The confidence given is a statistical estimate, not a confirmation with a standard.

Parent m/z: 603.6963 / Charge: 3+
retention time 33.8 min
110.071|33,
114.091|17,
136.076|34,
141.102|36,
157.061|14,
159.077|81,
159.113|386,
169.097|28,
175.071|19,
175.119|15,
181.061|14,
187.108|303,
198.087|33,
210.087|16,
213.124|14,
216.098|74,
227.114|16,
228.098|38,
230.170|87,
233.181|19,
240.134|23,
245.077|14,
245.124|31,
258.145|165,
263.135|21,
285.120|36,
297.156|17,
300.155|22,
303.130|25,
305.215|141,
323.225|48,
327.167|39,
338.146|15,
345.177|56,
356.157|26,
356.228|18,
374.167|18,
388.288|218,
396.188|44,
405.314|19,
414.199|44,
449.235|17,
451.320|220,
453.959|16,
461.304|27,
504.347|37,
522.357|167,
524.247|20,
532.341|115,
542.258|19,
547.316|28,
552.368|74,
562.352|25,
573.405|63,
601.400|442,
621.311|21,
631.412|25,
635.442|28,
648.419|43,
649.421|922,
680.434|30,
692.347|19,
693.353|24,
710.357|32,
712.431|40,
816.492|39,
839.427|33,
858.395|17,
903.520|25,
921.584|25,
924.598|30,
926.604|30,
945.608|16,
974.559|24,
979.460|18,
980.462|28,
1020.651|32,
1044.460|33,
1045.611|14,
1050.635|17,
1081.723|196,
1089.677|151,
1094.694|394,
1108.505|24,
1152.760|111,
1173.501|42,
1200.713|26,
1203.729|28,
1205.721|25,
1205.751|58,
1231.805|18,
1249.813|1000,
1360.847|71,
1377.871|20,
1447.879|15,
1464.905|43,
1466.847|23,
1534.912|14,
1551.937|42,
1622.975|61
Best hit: SVASSQPAK[+304.2071]PTK[+304.2071]
How sure: 0.99
Modified residues: a TMTpro tag on K9 and a TMTpro tag on K12
Calculated mass: 1808.0653 Da
Share of listed intensity explained: 65%
Backbone bonds with an ion: 10 of 11
Protein match: Tight junction protein ZO-1 (Tjp1, A0A0G2K2P5)
Organism: Rattus norvegicus
Order not shown by the fragments: S1-V2
Labelled peaks:
451.320  y1+ +K[+304.2071]
552.368  y2+ +T
649.421  y3+ +P
1081.723  y4+ +K[+304.2071]
1152.760  y5+ +A
1249.813  y6+ +P
1377.871  y7+ +Q
1464.905  y8+ +S
1551.937  y9+ +S
1622.975  y10+ +A
187.108  b2+ +SV
258.145  b3+ +A
345.177  b4+ +S
631.412  y3-H2O+
1231.805  y6-H2O+
1360.847  y7-NH3+
680.434  y7-H2O++
1447.879  y8-NH3+
1534.912  y9-NH3+
169.097  b2-H2O+
240.134  b3-H2O+
327.167  b4-H2O+
414.199  b5-H2O+
542.258  b6-H2O+
159.113  a2+
157.061  int. SS-H2O
159.077  int. AS
175.071  int. SS
198.087  int. SQ-H2O
216.098  int. SQ
285.120  int. SSQ-H2O
297.156  int. QPA
303.130  int. SSQ
374.167  int. ASSQ
504.347  int. AK[+304.2071]
601.400  int. PAK[+304.2071]
305.215  cleaved tag

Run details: The sample derives from Rattus norvegicus. Sample details: material: hippocampus; time: young adult (8 weeks old at start); tmt mix: ethanol gavage and water gavage rats; fraction: 4. Digested with trypsin. MS used: Q Exactive HF.